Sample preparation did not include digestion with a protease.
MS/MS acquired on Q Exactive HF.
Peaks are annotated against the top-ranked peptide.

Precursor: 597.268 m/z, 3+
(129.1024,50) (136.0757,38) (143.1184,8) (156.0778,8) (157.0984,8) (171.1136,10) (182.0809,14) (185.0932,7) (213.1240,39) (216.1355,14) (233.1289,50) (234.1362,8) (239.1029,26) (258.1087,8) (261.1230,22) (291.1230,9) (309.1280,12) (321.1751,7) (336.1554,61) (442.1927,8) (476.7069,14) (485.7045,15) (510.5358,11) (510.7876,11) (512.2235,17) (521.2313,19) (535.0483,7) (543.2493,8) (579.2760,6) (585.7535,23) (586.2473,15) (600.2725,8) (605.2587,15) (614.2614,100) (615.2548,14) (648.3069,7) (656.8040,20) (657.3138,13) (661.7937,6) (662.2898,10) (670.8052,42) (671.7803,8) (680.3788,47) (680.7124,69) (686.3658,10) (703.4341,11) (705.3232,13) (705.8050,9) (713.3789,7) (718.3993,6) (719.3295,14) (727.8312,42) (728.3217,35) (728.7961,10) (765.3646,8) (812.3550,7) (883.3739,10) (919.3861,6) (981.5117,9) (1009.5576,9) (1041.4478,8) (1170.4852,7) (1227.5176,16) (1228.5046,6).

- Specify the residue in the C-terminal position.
  G (glycine).

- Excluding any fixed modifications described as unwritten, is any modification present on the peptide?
  No modification to report.

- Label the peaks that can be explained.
  y2+ +YG at 239.1029; y3+ +P at 336.1554; b3+ +GNH at 309.1280; b5+ +PH at 543.2493; b6+ +G at 600.2725; b8+ +PD at 812.3550; b9+ +A at 883.3739; b9++ at 442.1927; b10++ +S at 485.7045; b11+ +A at 1041.4478; b11++ at 521.2313; b12+ +E at 1170.4852; b12++ at 585.7535; b13+ +G at 1227.5176; b13++ at 614.2614; b14++ +L at 670.8052; b15++ +N at 727.8312; b3-H2O+ at 291.1230; b10-H2O++ at 476.7069; b11-H2O++ at 512.2235; b13-H2O++ at 605.2587; b14-H2O++ at 661.7937; b14-NH3++ at 662.2898; int GL-CO at 143.1184; int GL at 171.1136; int PY-CO at 233.1289; int AEG at 258.1087; int PY at 261.1230; imm(Y) at 136.0757

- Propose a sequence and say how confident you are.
  GNHPHGPDASAEGLNPYG - secure, 99%

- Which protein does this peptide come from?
  Fermitin family homolog 3 (FERMT3, Q86UX7), residues 488 to 505.